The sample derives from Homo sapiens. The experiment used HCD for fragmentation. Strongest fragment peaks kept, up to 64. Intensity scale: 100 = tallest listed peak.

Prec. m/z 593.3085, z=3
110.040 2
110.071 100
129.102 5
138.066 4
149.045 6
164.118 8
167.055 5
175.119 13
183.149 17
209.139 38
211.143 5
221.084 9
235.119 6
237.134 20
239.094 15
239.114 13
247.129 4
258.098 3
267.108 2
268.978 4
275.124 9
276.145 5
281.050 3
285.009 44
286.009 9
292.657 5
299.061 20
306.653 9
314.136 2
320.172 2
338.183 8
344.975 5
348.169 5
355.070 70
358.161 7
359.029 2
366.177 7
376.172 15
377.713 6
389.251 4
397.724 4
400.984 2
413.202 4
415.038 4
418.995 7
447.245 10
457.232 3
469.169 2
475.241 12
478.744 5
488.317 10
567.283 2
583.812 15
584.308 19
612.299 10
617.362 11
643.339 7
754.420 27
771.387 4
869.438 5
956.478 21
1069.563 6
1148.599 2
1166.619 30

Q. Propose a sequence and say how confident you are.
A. HVTHHPISDHEVTLR - confident, 99%

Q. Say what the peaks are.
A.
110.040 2 unknown
110.071 100 H immonium
129.102 5 unknown
138.066 4 unknown
149.045 6 unknown
164.118 8 unknown
167.055 5 unknown
175.119 13 y(1)
183.149 17 internal PI-CO
209.139 38 a(2)
211.143 5 internal PI
221.084 9 unknown
235.119 6 internal HP
237.134 20 b(2)
239.094 15 unknown
239.114 13 internal TH
247.129 4 internal HH-CO
258.098 3 unknown
267.108 2 internal HE
268.978 4 unknown
275.124 9 internal HH
276.145 5 unknown
281.050 3 unknown
285.009 44 unknown
286.009 9 unknown
292.657 5 unknown
299.061 20 unknown
306.653 9 b(5)++
314.136 2 unknown
320.172 2 b(3)-H2O
338.183 8 b(3)
344.975 5 unknown
348.169 5 unknown
355.070 70 unknown
358.161 7 internal THH-H2O
359.029 2 unknown
366.177 7 internal HEV
376.172 15 internal THH
377.713 6 y(6)++
389.251 4 y(3)
397.724 4 unknown
400.984 2 unknown
413.202 4 internal PISD
415.038 4 unknown
418.995 7 unknown
447.245 10 a(4)
457.232 3 b(4)-H2O
469.169 2 internal SDHE
475.241 12 b(4)
478.744 5 y(8)++
488.317 10 y(4)
567.283 2 unknown
583.812 15 y(10)++
584.308 19 a(5)
612.299 10 b(5)
617.362 11 y(5)
643.339 7 y(11)-H2O++
754.420 27 y(6)
771.387 4 y(13)++
869.438 5 unknown
956.478 21 y(8)
1069.563 6 y(9)
1148.599 2 y(10)-H2O
1166.619 30 y(10)

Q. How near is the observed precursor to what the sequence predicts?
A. Calculated m/z: 593.3079; error: +1.0 ppm.